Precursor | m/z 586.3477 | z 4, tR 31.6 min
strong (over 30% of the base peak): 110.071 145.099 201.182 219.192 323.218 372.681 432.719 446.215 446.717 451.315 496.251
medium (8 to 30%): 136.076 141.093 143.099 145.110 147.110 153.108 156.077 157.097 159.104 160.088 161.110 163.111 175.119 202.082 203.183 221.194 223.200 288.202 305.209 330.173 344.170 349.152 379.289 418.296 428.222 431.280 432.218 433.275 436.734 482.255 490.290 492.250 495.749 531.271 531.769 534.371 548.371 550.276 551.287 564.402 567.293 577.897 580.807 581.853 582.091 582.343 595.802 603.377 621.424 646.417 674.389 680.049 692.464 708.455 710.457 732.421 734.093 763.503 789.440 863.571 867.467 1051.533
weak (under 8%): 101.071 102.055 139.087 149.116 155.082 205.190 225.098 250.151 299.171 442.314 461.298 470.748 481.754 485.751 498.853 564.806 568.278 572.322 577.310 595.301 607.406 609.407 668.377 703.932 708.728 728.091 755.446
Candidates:
* [iTRAQ8plex]-QGIEGFDHSALK[iTRAQ8plex]K[iTRAQ8plex] | secure, 99%
Modifications: an iTRAQ 8-plex tag on the N-terminus, an iTRAQ 8-plex tag on K12 and an iTRAQ 8-plex tag on K13 | Chemical formula: C84[13C]21H172N27[15N]3O29 | Monoisotopic mass: 2341.3522 Da | Intensity explained: 22% | Bond coverage: 12 of 12 | From protein: Beta-thymosin 3 (C7M84_021315, A0A423U8V3) | Protein positions: 499-511
Explained peaks: imm Q at 101.071 | imm E at 102.055 | imm H at 110.071 | y6^3 at 431.280 | b1 at 433.275 | y2^2 at 442.314 | y1 at 451.315 | b2 at 490.290 | y3^2 at 498.853 | y4^2 at 534.371 | y5^2 at 577.897 | precursor-NH3^4 at 582.091 | precursor-NH3^4 13C at 582.343 | b3 at 603.377 | y6^2 at 646.417 | y7^2 at 703.932 | b4 at 732.421 | b5 at 789.440 | b7 at 1051.533

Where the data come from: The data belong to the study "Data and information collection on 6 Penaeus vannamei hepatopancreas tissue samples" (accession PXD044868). Species of origin: Penaeus vannamei. Conditions of this sample: material: hepatopancreas; treatment: white spot syndrome virus infection; time: 12 h post infection. The proteins underwent trypsin digestion. Source instrument: Q Exactive HF.